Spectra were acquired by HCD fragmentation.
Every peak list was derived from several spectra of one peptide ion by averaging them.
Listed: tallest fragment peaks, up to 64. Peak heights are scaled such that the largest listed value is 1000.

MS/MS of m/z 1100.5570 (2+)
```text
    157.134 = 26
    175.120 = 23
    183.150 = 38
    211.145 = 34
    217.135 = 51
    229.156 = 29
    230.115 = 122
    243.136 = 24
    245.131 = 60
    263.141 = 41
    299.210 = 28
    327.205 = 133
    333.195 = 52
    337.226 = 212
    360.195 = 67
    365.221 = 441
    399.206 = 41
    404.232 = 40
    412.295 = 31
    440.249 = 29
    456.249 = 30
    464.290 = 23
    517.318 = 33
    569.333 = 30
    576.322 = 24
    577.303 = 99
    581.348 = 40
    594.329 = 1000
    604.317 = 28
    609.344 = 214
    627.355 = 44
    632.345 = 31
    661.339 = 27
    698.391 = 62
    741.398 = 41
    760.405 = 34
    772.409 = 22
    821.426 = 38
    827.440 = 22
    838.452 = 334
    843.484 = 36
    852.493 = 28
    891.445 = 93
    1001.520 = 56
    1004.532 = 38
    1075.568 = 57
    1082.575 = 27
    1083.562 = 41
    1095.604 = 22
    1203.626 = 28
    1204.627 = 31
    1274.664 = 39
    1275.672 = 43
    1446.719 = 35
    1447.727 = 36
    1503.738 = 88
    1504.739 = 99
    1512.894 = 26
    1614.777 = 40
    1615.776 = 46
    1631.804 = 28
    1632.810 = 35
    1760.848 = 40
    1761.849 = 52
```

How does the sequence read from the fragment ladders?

A precursor at m/z 1100.5570 with charge 2+ means a neutral mass of 2199.099 Da.

We read the y series from the C-terminus, starting from water plus a proton (19.018):
y2 333.195: +314.177 = perhaps K + W (order unknown)
y3 404.232: +71.037 = A
y4 517.318: +113.086 = L/I
y5 632.345: +115.027 = D
y6 760.405: +128.060 = Q
y7 891.445: +131.040 = M
y8 1004.532: +113.087 = L/I
y9 1075.568: +71.036 = A
y10 1203.626: +128.058 = Q
y11 1274.664: +71.038 = A
y13 1446.719: +172.055 = perhaps D + G (order unknown)
y14 1503.738: +57.019 = G
y15 1631.804: +128.066 = Q
y16 1760.848: +129.044 = E
Last y -> MH+ (whole peptide): 439.26 = an unassigned stretch

b ladder, read from the N-terminal end, beginning with a proton (1.007):
b? 327.205: +326.198 = an unassigned stretch
b? 569.333: +242.128 = perhaps E + L/I, or K + N (order unknown)

Between the cleavages of b 327.205 and y 1760.848, by the precursor mass: 113.06 = L/I

Result: [326.198]LEQG[172.055]AQALMQDLA[314.177], incomplete where a mass is shown. Leu and Ile weigh the same, so both are written L.

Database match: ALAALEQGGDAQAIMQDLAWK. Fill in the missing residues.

ALAA accounts for the 326.198 gap (calc. 326.195).
GD accounts for the 172.055 gap (calc. 172.048).
WK accounts for the 314.177 gap (calc. 314.174).
Calculated mass 2199.099 Da; observed 2199.099 Da.

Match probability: 99%
Peak assignments: 327.205 -> b4+ | 1504.739 -> y14+ M+1 | 891.445 -> y7+ | 1503.738 -> y14+ | 1075.568 -> y9+ | 1761.849 -> y16+ M+1 | 333.195 -> y2+ | 1615.776 -> y15-NH3+ M+1 | 1275.672 -> y11+ M+1 | 1614.777 -> y15-NH3+ | 1760.848 -> y16+ | 404.232 -> y3+ | 1274.664 -> y11+ | 1004.532 -> y8+ | 1447.727 -> y13+ M+1 | 1632.810 -> y15+ M+1 | 1446.719 -> y13+ | 760.405 -> y6+ | 517.318 -> y4+ | 1204.627 -> y10+ M+1 | 632.345 -> y5+ | 569.333 -> b6+ | 1631.804 -> y15+ | 1203.626 -> y10+ | 299.210 -> a4+ | 157.134 -> a2+